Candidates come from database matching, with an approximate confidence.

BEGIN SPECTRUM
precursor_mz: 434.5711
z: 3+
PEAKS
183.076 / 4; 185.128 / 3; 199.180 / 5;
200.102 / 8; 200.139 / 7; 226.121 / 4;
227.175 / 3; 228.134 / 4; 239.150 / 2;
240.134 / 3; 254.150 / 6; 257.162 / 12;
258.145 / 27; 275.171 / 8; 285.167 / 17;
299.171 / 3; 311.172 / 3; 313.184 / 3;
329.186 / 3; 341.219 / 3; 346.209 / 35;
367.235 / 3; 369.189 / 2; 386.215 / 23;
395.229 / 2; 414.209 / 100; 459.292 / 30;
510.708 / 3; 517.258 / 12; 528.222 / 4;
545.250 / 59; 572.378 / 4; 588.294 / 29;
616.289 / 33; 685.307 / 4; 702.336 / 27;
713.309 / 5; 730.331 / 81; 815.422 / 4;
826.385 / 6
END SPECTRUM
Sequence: RQEMANILAQK
How sure: near certain
Alternatives: none found
Mods: none
Molecular formula: C54H96N18O17S
Calculated monoisotopic mass: 1300.6922 Da
Backbone bonds with an ion: 8 of 10
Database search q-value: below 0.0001
Organism: Homo sapiens
Residues the ladder does not order: R1-Q2, Q10-K11
Explained peaks: 275.171 -> y2 +QK, 346.209 -> y3 +A, 459.292 -> y4 +L, 572.378 -> y5 +I, 285.167 -> b2 +RQ, 414.209 -> b3 +E, 545.250 -> b4 +M, 616.289 -> b5 +A, 730.331 -> b6 +N, 257.162 -> y2-H2O, 258.145 -> y2-NH3, 329.186 -> y3-NH3, 528.222 -> b4-NH3, 713.309 -> b6-NH3, 826.385 -> b7-NH3, 386.215 -> a3, 517.258 -> a4, 588.294 -> a5, 702.336 -> a6, 185.128 -> internal LA, 199.180 -> internal IL-CO, 200.102 -> internal AQ, 200.139 -> internal NI-CO, 227.175 -> internal IL, 228.134 -> internal NI, 299.171 -> internal ANI, 313.184 -> internal LAQ, 341.219 -> internal NIL

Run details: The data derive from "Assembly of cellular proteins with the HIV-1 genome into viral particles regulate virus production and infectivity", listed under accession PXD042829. Material from Homo sapiens was analysed. Recorded for this sample: strain: SupT1; material: Flag immunoprecipitate from cell lysate. Enzyme: trypsin. MS instrument: Q Exactive. These are deconvoluted peaks, so an ion of higher charge, the precursor included, can appear at its 1+ m/z.